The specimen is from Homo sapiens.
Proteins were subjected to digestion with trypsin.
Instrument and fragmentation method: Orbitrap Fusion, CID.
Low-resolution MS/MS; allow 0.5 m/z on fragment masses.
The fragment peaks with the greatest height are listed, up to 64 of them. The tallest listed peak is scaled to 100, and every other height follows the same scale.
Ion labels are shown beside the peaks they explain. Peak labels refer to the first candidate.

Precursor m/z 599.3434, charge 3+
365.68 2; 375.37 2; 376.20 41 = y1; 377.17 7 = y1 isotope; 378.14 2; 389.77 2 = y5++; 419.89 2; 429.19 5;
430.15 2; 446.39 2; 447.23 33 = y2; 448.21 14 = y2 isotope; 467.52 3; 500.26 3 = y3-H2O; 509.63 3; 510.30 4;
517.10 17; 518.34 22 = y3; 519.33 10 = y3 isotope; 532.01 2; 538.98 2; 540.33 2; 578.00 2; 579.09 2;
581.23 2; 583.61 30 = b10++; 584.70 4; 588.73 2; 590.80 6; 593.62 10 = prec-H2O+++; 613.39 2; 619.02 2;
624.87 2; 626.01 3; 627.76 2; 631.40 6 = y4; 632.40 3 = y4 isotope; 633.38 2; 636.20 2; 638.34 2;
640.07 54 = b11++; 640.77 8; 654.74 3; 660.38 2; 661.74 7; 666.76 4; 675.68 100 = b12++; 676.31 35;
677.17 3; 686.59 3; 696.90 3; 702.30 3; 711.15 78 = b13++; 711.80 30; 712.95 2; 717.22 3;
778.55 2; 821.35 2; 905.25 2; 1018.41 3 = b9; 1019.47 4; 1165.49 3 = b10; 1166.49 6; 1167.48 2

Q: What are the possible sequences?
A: HLVDPIDDLFLAAK(+229.16)
P(correct): 99%